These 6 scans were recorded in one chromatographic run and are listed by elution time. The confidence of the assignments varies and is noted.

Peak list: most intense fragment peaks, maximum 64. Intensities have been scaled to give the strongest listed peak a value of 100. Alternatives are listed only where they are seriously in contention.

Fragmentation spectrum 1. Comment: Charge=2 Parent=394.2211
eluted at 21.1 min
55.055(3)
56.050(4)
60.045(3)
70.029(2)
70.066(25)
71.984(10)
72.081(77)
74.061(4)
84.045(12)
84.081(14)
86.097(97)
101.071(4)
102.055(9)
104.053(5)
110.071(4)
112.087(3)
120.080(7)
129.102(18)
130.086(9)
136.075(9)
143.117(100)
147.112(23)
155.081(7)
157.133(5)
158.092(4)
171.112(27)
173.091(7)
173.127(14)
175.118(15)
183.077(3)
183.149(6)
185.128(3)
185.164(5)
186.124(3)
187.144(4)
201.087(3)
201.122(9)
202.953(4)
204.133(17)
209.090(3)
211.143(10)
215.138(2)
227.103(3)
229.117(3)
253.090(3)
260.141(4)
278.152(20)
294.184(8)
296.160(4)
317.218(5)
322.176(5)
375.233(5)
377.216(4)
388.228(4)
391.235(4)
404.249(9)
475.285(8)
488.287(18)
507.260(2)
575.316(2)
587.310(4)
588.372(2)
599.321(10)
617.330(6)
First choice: AVEPLMK, confident, 98%
Labelled peaks: 70.066 immonium P; 72.081 immonium V; 84.045 immonium E-H2O; 84.081 immonium K-NH3; 86.097 immonium L/I; 102.055 immonium E; 104.053 immonium M; 129.102 y1-H2O; 130.086 y1-NH3; 143.117 a2; 147.112 y1; 171.112 b2; 183.149 int(PL-CO); 201.122 int(VE-CO); 209.090 int(EP-H2O); 211.143 int(PL); 227.103 int(EP); 229.117 int(VE); 260.141 y2-H2O; 278.152 y2; 391.235 y3; 488.287 y4; 599.321 y5-H2O; 617.330 y5

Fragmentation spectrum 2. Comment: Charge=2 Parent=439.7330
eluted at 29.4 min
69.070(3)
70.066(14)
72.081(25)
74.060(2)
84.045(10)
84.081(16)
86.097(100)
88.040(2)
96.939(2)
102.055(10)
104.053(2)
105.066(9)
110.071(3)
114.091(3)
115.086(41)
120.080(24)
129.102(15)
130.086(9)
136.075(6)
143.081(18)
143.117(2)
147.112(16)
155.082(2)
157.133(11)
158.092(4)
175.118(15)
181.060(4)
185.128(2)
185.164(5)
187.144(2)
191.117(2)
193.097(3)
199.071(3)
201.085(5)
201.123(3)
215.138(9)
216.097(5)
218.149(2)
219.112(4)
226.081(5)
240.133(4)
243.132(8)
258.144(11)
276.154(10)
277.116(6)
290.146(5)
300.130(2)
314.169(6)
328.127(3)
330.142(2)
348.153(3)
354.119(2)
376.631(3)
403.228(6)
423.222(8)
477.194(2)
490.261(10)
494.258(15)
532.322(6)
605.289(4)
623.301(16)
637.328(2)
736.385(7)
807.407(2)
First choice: AAIEAFEK, confident, 99%
Labelled peaks: 84.045 immonium E-H2O; 84.081 immonium K-NH3; 86.097 immonium L/I; 102.055 immonium E; 115.086 a2; 120.080 immonium F; 129.102 y1-H2O; 130.086 y1-NH3; 143.081 b2; 147.112 y1; 157.133 int(AI-CO); 185.128 int(AI); 191.117 int(AF-CO); 201.085 int(EA); 215.138 int(IE-CO); 219.112 int(AF); 243.132 int(IE); 258.144 y2-H2O; 276.154 y2; 277.116 int(FE); 314.169 int(AIE); 330.142 int(EAF-H2O); 348.153 int(EAF); 423.222 y3; 477.194 int(EAFE); 494.258 y4; 605.289 y5-H2O; 623.301 y5; 736.385 y6

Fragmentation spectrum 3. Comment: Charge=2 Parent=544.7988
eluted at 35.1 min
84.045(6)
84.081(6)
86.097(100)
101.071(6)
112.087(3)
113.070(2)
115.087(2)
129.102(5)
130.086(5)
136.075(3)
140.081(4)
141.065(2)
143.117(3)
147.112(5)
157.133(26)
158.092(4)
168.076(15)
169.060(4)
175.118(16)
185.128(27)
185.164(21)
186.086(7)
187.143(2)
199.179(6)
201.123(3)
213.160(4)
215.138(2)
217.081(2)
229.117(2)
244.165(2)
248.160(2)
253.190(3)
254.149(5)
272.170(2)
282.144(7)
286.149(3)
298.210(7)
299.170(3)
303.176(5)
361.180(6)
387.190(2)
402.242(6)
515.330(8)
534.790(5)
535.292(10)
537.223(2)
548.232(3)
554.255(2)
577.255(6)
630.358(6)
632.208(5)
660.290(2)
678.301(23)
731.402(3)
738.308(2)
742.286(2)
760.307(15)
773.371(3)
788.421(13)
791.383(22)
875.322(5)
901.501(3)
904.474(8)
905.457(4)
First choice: ALILTSEGER, confident, 99%
Labelled peaks: 84.045 immonium E-H2O; 86.097 immonium L/I; 112.087 immonium R-NH3; 157.133 a2; 158.092 y1-NH3; 175.118 y1; 185.128 b2; 187.143 int(LT-CO); 215.138 int(LT); 217.081 int(SE); 286.149 y2-H2O; 298.210 b3; 361.180 y3; 387.190 y7-H2O 2+; 577.255 y5; 660.290 y6-H2O; 678.301 y6; 773.371 y7-H2O; 791.383 y7; 904.474 y8

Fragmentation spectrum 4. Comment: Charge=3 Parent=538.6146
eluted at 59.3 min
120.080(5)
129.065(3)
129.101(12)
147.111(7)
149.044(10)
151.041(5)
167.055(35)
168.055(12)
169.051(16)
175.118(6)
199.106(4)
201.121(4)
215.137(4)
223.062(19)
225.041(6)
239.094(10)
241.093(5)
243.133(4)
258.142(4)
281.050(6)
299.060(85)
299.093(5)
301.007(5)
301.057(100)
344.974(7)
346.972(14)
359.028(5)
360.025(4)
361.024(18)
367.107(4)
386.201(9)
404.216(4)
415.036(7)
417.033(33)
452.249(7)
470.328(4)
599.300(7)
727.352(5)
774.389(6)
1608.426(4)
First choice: TPISAEQLEQIEQK, fairly confident, 90%
Labelled peaks: 129.101 y1-H2O; 147.111 y1; 199.106 b2; 258.142 y2-NH3; 386.201 y3-H2O; 404.216 y3; 452.249 b5-H2O; 599.300 b6; 727.352 b7; 774.389 y6

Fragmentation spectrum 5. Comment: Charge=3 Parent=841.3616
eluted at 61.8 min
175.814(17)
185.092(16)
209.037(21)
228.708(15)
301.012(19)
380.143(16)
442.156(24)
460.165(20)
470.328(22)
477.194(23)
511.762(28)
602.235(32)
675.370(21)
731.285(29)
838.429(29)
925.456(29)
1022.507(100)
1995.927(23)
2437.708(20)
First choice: AGDSEYPSSSQDEFPSYEQTVAK, tentative, 60%
Labelled peaks: 185.092 int(PS); 380.143 int(SEY); 442.156 b5-H2O; 460.165 b5; 477.194 int(SEYP); 511.762 y9 2+; 675.370 y6; 838.429 y7; 925.456 y8; 1022.507 y9

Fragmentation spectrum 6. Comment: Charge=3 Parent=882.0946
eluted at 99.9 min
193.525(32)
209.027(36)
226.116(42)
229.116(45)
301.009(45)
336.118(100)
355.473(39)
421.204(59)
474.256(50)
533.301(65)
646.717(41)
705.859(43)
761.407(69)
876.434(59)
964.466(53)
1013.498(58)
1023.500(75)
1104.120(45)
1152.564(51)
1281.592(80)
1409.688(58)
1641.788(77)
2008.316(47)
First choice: VAYGDIVEGVTMKEEFDEVTGLSR, fairly confident, 90%
Labelled peaks: 229.116 int(DI); 336.118 int(YGD); 533.301 y5; 761.407 y7; 876.434 y8; 1013.498 y18 2+; 1023.500 y9; 1152.564 y10; 1281.592 y11; 1409.688 y12; 1641.788 y14

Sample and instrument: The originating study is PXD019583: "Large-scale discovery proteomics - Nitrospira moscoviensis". The sample was sourced from Nitrospira moscoviensis. Sample details: run type: fraction series; strain: M-1; genome: NZ_CP011801.1; material: cells; medium: NOB mineral salts medium with nitrite; setting: membrane bioreactor, steady state; extract: soluble protein fraction, high pH reversed-phase fractionated; fraction: high pH fraction 2. The proteins had been digested by trypsin. Mass spectrometer: Q Exactive.